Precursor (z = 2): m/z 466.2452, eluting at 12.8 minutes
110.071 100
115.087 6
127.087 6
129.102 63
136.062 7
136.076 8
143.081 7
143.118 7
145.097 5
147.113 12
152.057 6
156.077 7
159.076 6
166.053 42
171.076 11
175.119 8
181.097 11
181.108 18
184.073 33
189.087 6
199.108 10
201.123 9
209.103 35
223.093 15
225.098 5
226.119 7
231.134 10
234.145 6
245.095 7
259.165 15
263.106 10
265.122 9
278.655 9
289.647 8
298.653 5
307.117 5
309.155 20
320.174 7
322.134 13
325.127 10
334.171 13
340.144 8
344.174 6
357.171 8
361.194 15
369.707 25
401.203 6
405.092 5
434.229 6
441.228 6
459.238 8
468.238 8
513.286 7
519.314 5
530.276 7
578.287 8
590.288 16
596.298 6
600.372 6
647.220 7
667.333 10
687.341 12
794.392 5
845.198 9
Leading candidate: STSHVSVSK - 95%
Mods: none; Formula: C38H66N12O15; Monoisotopic mass: 930.4771 Da; Share of listed intensity explained: 26%; Bonds covered: 4 of 8; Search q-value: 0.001; From protein: Mucin-5AC (MUC5AC, P98088); Order taken from the database: S1-T2, S3-H4, V5-V7
Peak identities: 110.071 = H immonium; 129.102 = y1-H2O; 147.113 = y1; 171.076 = b2-H2O; 189.087 = b2; 234.145 = y2; 320.174 = y6-NH3++; 519.314 = y5

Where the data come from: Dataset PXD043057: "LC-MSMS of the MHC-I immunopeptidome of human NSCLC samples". Organism: Homo sapiens. Sample conditions: material: lung tumor tissue; clinical group: non-small cell lung carcinoma; extract: MHC class I immunoprecipitation (W6/32), eluted peptides. No protease was used to prepare these peptides. Data were collected on orbitrap.